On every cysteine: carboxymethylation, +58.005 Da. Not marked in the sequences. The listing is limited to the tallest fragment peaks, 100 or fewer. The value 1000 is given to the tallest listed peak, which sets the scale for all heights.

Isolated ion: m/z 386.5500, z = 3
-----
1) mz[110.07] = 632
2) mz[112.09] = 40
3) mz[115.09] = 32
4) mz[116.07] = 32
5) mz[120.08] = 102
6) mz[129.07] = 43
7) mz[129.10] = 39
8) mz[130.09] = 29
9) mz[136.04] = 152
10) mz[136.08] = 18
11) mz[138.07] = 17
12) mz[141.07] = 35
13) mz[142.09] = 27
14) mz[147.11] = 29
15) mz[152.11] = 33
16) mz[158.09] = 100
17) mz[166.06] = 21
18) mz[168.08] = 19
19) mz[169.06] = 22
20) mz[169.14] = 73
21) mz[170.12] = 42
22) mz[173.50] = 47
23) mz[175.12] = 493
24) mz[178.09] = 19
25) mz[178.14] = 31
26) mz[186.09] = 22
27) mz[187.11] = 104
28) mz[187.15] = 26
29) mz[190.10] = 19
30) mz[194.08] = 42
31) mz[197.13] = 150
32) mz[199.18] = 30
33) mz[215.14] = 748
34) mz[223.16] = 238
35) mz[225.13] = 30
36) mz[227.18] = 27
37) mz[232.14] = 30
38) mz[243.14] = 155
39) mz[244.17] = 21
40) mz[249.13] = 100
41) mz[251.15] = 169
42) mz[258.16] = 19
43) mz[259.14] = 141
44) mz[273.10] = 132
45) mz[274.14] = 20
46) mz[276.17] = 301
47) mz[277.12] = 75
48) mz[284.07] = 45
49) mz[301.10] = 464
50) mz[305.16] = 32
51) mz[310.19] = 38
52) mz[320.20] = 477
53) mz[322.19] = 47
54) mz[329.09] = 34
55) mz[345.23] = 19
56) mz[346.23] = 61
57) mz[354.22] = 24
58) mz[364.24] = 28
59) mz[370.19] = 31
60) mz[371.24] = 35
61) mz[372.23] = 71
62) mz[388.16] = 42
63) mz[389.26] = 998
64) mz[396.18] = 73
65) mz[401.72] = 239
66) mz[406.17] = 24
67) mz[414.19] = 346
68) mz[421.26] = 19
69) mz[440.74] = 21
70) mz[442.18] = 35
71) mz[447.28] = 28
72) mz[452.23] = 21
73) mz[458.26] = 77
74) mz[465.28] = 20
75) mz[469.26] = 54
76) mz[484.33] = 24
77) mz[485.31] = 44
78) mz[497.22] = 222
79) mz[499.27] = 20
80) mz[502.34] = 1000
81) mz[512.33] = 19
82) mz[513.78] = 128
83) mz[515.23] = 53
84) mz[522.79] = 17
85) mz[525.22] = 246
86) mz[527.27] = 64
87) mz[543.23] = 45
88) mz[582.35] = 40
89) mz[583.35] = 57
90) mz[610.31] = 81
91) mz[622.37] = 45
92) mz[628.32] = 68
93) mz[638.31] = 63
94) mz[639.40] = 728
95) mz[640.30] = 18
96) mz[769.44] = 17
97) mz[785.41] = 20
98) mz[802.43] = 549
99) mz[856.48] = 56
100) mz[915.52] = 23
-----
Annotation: 175.12 is y1 +R, 276.17 is y2 +T, 389.26 is y3 +L, 502.34 is y4 +I, 639.40 is y5 +H, 320.20 is y5++, 802.43 is y6 +M[Dioxidation], 401.72 is y6++, 915.52 is y7 +L, 458.26 is y7++, 522.79 is y8++ +E, 243.14 is b2 +LE, 158.09 is y1-NH3, 258.16 is y2-H2O, 259.14 is y2-NH3, 371.24 is y3-H2O, 372.23 is y3-NH3, 484.33 is y4-H2O, 485.31 is y4-NH3, 622.37 is y5-NH3, 785.41 is y6-NH3, 513.78 is y8-H2O++, 225.13 is b2-H2O, 638.31 is b5-H2O, 215.14 is a2, 199.18 is internal IL-CO, 223.16 is internal HI-CO, 227.18 is internal IL, 249.13 is internal LM[Dioxidation]-CO, 251.15 is internal HI, 273.10 is internal M[Dioxidation]H-CO, 277.12 is internal LM[Dioxidation], 301.10 is internal M[Dioxidation]H, 364.24 is internal HIL, 388.16 is internal ELM[Dioxidation]-H2O, 406.17 is internal ELM[Dioxidation], 414.19 is internal LM[Dioxidation]H, 527.27 is internal LM[Dioxidation]HI, 543.23 is internal ELM[Dioxidation]H, 110.07 is immonium H, 112.09 is immonium R-NH3
Candidate: LELM[Dioxidation]HILTR
P(correct): 90%
Modified residues: dioxidation on M4 | Precursor mass error: +0.6 ppm | Share of listed intensity explained: 76% | Bonds covered: 8 of 8 | Neutral mass: 1156.628 Da

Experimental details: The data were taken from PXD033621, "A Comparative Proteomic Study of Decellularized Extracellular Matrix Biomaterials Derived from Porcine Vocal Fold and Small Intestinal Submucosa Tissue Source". Species of origin: Sus scrofa. Conditions of this sample: material: small intestinal submucosa; treatment: decellularized (commercial). Digestion was done with trypsin. Measurements were performed with Orbitrap Fusion as the instrument.